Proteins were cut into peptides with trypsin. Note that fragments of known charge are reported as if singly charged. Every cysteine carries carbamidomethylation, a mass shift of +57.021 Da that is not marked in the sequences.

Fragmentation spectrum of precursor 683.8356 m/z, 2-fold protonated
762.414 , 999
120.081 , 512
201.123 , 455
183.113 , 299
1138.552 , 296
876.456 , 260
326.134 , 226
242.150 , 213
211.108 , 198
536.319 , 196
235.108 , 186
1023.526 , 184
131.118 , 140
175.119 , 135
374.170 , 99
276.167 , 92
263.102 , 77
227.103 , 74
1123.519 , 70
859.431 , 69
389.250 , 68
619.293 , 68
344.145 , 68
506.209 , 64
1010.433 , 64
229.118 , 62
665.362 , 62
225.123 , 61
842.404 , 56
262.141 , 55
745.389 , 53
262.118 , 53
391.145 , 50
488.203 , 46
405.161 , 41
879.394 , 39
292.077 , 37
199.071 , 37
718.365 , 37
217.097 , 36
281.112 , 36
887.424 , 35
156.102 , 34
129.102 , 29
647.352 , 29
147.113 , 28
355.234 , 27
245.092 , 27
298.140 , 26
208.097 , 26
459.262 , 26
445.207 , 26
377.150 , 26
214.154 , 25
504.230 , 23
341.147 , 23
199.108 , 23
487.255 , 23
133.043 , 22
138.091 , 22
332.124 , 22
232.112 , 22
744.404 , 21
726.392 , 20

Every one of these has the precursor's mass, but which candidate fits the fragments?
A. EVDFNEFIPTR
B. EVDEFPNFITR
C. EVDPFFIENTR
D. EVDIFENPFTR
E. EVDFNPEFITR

E, i.e. EVDFNPEFITR.

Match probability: 99%
Peaks accounted for: {"immonium F": 120.081, "y1": 175.119, "int. PE-CO": 199.108, "a2": 201.123, "b2-H2O": 211.108, "int. PE": 227.103, "b2": 229.118, "int. DF-CO": 235.108, "int. FN": 262.118, "int. DF": 263.102, "y2": 276.167, "b3-H2O": 326.134, "int. NPE": 341.147, "b3": 344.145, "int. PEF": 374.170, "y3": 389.250, "int. PEFI": 487.255, "y4": 536.319, "y5-H2O": 647.352, "y5": 665.362, "y6-H2O": 744.404, "y6-NH3": 745.389, "y6": 762.414, "y7-NH3": 859.431, "y7": 876.456, "y8": 1023.526, "y9": 1138.552}